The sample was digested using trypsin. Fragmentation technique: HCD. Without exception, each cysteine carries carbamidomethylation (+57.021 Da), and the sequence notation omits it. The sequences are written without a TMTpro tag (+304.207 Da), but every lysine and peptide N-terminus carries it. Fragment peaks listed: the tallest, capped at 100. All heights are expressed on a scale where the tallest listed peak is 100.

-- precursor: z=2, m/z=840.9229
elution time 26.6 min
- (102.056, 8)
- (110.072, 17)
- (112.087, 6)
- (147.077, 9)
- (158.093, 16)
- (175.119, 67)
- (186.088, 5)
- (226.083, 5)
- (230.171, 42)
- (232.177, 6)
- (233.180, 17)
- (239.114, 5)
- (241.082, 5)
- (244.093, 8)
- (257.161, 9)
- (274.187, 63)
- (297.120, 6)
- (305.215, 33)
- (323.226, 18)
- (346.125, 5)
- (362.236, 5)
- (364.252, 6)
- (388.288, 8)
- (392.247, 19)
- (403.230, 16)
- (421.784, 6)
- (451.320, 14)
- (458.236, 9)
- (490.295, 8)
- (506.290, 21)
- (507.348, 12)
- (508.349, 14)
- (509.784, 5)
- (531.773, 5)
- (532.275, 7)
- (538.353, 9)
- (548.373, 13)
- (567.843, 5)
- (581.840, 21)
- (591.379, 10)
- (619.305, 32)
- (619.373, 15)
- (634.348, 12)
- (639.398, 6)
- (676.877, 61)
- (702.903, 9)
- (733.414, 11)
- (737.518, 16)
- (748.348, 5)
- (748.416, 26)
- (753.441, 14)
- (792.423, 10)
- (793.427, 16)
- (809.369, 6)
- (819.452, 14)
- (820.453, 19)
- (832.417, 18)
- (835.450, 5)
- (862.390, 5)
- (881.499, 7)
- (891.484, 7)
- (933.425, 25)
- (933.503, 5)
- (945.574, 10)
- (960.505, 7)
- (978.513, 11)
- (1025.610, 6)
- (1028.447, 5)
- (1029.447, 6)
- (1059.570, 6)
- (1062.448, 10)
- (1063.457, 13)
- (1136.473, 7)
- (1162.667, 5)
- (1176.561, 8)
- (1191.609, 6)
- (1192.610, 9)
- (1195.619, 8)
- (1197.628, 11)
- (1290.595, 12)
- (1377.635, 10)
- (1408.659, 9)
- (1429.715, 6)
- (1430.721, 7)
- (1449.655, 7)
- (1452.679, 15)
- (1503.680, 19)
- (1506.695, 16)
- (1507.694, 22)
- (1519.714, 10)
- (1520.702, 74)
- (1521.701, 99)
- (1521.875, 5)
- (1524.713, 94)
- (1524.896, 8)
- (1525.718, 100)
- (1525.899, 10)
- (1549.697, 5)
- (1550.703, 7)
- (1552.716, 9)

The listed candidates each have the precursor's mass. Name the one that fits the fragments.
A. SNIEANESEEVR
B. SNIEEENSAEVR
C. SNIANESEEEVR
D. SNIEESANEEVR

Option A, SNIEANESEEVR.

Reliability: 0.99
Assigned peaks:
immonium E	102.056
immonium R-NH3	112.087
y1-NH3	158.093
y1	175.119
y2-NH3	257.161
y2	274.187
whole tag	305.215
internal ESE	346.125
a1	364.252
b1	392.247
y3	403.230
b2	506.290
y4	532.275
a3	591.379
y5	619.305
b3	619.373
y6	748.348
b4	748.416
b5	819.452
parent-NH3²⁺	832.417
y7	862.390
y8	933.425
b6	933.503